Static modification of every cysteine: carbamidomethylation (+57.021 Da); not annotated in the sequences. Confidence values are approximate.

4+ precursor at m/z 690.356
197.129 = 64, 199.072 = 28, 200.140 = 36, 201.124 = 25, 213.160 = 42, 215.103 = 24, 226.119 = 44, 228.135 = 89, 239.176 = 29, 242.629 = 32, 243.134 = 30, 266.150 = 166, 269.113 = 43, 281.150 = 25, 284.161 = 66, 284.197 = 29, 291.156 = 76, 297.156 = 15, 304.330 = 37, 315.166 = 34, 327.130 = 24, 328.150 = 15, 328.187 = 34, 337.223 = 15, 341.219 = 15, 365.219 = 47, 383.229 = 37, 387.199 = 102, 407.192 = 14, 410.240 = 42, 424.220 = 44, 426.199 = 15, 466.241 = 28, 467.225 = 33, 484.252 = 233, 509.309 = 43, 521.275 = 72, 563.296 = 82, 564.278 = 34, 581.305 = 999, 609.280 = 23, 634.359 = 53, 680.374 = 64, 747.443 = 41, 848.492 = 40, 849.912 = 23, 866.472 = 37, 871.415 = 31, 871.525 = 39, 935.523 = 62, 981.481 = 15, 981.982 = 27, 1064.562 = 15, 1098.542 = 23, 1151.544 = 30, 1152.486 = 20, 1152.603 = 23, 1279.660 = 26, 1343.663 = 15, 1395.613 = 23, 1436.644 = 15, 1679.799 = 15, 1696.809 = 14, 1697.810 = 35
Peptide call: ALVGSVSDYCLHHASVPVSVVPPPDR (90%)
PTMs: only the fixed ones; Molecular formula: C122H192N34O37S; Calculated monoisotopic mass: 2757.3908 Da; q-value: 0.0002
Annotation:
197.129 = 64 "internal VP", 199.072 = 28 "?", 200.140 = 36 "?", 201.124 = 25 "?", 213.160 = 42 "internal LV", 215.103 = 24 "?", 226.119 = 44 "?", 228.135 = 89 "?", 239.176 = 29 "?", 242.629 = 32 "y4++", 243.134 = 30 "?", 266.150 = 166 "internal SVP-H2O", 269.113 = 43 "?", 281.150 = 25 "?", 284.161 = 66 "internal SVP", 284.197 = 29 "b3", 291.156 = 76 "y5++", 297.156 = 15 "?", 304.330 = 37 "?", 315.166 = 34 "?", 327.130 = 24 "?", 328.150 = 15 "?", 328.187 = 34 "?", 337.223 = 15 "?", 341.219 = 15 "b4", 365.219 = 47 "?", 383.229 = 37 "internal SVPV", 387.199 = 102 "y3", 407.192 = 14 "internal PPPD", 410.240 = 42 "b5-H2O", 424.220 = 44 "?", 426.199 = 15 "?", 466.241 = 28 "y4-H2O", 467.225 = 33 "y4-NH3", 484.252 = 233 "y4", 509.309 = 43 "b6-H2O", 521.275 = 72 "?", 563.296 = 82 "y5-H2O", 564.278 = 34 "y5-NH3", 581.305 = 999 "y5", 609.280 = 23 "?", 634.359 = 53 "?", 680.374 = 64 "y6", 747.443 = 41 "?", 848.492 = 40 "?", 849.912 = 23 "?", 866.472 = 37 "y8", 871.415 = 31 "?", 871.525 = 39 "?", 935.523 = 62 "?", 981.481 = 15 "b19-H2O++", 981.982 = 27 "b19-H2O++ 13C", 1064.562 = 15 "?", 1098.542 = 23 "?", 1151.544 = 30 "?", 1152.486 = 20 "?", 1152.603 = 23 "?", 1279.660 = 26 "?", 1343.663 = 15 "?", 1395.613 = 23 "?", 1436.644 = 15 "?", 1679.799 = 15 "?", 1696.809 = 14 "b16", 1697.810 = 35 "?"
Apparently also in the isolation window: VGASESTLLNM(ox)LK (2+, m/z 689.87): b3 228.14, b4 315.17, y4 521.28, y5 634.36, y6 747.44, y7 848.49, y8 935.52, y9 1064.56, y12 1279.66

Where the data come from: Digested with trypsin. These spectra were measured on Q Exactive.